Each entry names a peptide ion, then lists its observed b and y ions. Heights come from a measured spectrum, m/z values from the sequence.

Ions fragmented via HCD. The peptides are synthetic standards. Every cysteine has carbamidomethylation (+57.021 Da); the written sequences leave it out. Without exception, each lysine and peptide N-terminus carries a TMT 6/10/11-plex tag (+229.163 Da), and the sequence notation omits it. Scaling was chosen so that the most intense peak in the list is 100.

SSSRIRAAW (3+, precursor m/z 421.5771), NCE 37
205.097	100	y1
276.134	22	y2
317.202	57	b1
324.187	78	b4^2+
380.729	22	b5^2+
404.234	59	b2
458.780	14	b6^2+
473.764	24	y8^2+
491.266	49	b3
494.298	18	b7^2+
503.272	39	y4
529.817	45	b8^2+
616.357	80	y5
760.451	14	b5
859.490	12	y7

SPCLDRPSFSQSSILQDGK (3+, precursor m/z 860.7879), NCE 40
317.202	51	b1
376.276	32	y1
433.297	100	y2
479.753	10	b6^2+
548.324	26	y3
574.286	12	b3
676.383	25	y4
687.370	10	b4
752.874	4	b11^2+
789.467	28	y5
796.390	5	b12^2+
802.397	30	b5
839.906	21	b13^2+
889.984	11	y14^2+
896.448	8	b14^2+
902.551	5	y6
952.991	3	b15^2+
958.498	5	b6
989.583	7	y7
1074.533	10	b17^2+
1076.615	10	y8
1132.581	10	y18^2+
1291.706	5	y10
1622.859	5	y13

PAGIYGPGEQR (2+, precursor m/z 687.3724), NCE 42
175.119	100	y1
303.178	75	y2
327.223	5	b1
398.260	38	b2
432.220	5	y3
455.282	82	b3
568.366	84	b4
586.294	22	y5
643.316	25	y6
731.429	27	b5
788.450	41	b6
806.379	15	y7
976.485	14	y9
1047.522	9	y10
1071.567	7	b9

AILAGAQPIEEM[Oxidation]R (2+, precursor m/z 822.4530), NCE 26
175.119	23	y1
301.207	75	b1
322.154	33	y2
414.291	100	b2
451.197	18	y3
527.375	90	b3
580.240	5	y4
598.413	74	b4
655.434	24	b5
854.530	98	b7
918.435	11	y7
951.582	2	b8
989.472	7	y8
1046.494	36	y9
1064.667	16	b9
1117.531	37	y10
1193.709	23	b10
1230.615	34	y11
1322.752	29	b11
1343.699	19	y12
1469.787	5	b12

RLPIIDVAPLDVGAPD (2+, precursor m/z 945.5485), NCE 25
231.098	31	y2
302.135	3	y3
386.271	2	b1
458.225	2	y5
499.355	2	b2
554.358	3	b8^2+
602.884	1	b9^2+
659.426	2	b10^2+
709.492	1	b4
716.940	43	b11^2+
766.474	19	b12^2+
783.388	8	y8
794.985	26	b13^2+
822.576	2	b5
830.503	100	b14^2+
854.425	3	y9
879.030	3	b15^2+
937.603	10	b6
953.494	2	y10
1036.672	4	b7
1107.709	10	b8
1317.846	1	b10
1432.873	3	b11
1531.941	2	b12
1588.962	1	b13
1660.000	10	b14

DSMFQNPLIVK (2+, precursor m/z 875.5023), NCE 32
345.197	34	b1
376.276	96	y1
432.229	27	b2
475.344	86	y2
563.270	47	b3
588.428	43	y3
701.512	7	y4
710.338	40	b4
798.565	97	y5
838.397	60	b5
912.608	35	y6
952.440	100	b6
1040.667	16	y7
1049.492	7	b7
1162.576	28	b8
1187.735	14	y8
1275.661	24	b9
1318.775	3	y9
1374.729	14	b10
1405.807	7	y10